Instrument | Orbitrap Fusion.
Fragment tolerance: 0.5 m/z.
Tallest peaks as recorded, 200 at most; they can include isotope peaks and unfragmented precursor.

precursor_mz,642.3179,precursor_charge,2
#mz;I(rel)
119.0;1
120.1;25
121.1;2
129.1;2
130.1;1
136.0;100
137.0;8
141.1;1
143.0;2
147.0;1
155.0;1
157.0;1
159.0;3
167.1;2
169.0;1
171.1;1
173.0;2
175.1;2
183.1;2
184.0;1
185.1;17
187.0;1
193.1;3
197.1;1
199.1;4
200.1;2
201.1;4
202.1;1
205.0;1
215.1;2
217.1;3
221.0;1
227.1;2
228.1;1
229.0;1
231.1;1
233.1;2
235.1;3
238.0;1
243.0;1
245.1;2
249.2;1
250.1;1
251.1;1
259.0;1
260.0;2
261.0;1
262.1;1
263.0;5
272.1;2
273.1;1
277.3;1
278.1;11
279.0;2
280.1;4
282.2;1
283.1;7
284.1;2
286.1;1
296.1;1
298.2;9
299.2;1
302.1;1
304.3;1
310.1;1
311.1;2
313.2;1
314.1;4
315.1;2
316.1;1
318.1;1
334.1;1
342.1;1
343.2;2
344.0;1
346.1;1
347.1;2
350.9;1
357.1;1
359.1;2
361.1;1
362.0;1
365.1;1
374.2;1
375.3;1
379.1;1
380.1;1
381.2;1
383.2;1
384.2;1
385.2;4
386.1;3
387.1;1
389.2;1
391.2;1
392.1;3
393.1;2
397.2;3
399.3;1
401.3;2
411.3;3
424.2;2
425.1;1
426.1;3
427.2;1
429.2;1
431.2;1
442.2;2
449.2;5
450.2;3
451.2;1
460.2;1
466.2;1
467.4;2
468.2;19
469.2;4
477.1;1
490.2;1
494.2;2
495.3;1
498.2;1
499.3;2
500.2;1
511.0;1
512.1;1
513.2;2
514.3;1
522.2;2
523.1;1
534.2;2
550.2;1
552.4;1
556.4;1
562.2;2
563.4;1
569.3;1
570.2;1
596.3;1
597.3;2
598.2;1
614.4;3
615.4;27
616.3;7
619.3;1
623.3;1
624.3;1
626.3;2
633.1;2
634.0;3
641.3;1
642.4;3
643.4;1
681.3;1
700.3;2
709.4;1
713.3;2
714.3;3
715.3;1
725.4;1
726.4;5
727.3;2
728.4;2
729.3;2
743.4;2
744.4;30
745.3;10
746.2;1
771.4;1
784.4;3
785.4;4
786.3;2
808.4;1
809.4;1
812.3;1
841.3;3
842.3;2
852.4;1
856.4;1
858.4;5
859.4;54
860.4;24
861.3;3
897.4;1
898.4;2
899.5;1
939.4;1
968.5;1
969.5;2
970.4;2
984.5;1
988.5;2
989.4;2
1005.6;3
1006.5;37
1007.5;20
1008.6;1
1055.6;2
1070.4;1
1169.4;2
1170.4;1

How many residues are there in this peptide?
Its length is 11 residues.

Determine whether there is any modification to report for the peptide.
Yes, specifically a heavy SILAC label on R11.

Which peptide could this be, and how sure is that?
GGYFDEFGIIR[Label:13C(6)15N(4)] (prob. 0.99)

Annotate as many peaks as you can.
185.1 y1, 298.2 y2, 411.3 y3, 468.2 y4, 615.4 y5, 744.4 y6, 859.4 y7, 1006.5 y8, 278.1 b3, 167.1 y1-H2O, 280.1 y2-H2O, 597.3 y5-H2O, 726.4 y6-H2O, 841.3 y7-H2O, 522.2 b5-H2O, 397.2 a4, 120.1 F immonium, 136.0 Y immonium, 469.2 y4 isotope, 523.1 b5-H2O isotope, 598.2 y5-H2O isotope, 616.3 y5 isotope, 745.3 y6 isotope, 860.4 y7 isotope, 1007.5 y8 isotope

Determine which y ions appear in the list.
y1, y2, y3, y4, y5, y6, y7 and y8.

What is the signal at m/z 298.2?
Ion y2 is the peak at m/z 298.2: the last 2 residues (IR), charge 1+.

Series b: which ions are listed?
b3.

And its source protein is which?
Glucose-6-phosphate 1-dehydrogenase (G6PD, P11413), residues 247 to 257.